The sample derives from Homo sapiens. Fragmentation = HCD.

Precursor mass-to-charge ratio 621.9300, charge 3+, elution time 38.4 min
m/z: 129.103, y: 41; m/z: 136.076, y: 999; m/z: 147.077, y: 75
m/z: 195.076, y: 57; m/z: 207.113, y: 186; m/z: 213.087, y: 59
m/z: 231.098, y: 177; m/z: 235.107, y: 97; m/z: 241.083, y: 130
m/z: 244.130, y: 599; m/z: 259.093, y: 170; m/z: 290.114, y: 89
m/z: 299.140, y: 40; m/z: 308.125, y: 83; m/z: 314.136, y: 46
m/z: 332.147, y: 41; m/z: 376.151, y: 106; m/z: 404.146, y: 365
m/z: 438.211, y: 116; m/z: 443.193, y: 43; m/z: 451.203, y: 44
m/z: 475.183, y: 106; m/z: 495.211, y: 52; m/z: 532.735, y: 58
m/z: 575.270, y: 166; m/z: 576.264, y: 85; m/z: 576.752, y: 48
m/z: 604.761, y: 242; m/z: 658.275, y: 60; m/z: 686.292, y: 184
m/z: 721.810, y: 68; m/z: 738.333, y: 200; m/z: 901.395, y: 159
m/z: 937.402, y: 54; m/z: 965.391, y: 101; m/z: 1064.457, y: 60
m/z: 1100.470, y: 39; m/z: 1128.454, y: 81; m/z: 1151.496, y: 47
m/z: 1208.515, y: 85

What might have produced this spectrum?
#1 EEYAYGSYYYHGHPQ (0.99)

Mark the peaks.
imm Y	136.08
y(2)	244.13
b(3)-18	404.15
y(10)^2+	604.76
y(6)	738.33
int. YA-28	207.11
y(11)^2+	686.29
a(2)	231.10
b(2)	259.09
y(5)	575.27
y(7)	901.40
b(2)-18	241.08
y(4)	438.21
b(4)-18	475.18
int. YA	235.11
int. YGS-18	290.11
y(10)	1208.52
int. YGS	308.13
y(1)	147.08
y(12)^2+	721.81
y(8)	1064.46
y(8)^2+	532.74
int. YHGH	495.21
y(9)	1151.50
y(7)^2+	451.20
int. HGH	332.15

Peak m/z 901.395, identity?
m/z 901.395 corresponds to y(7), i.e. the last 7 residues (YYHGHPQ), charge 1+.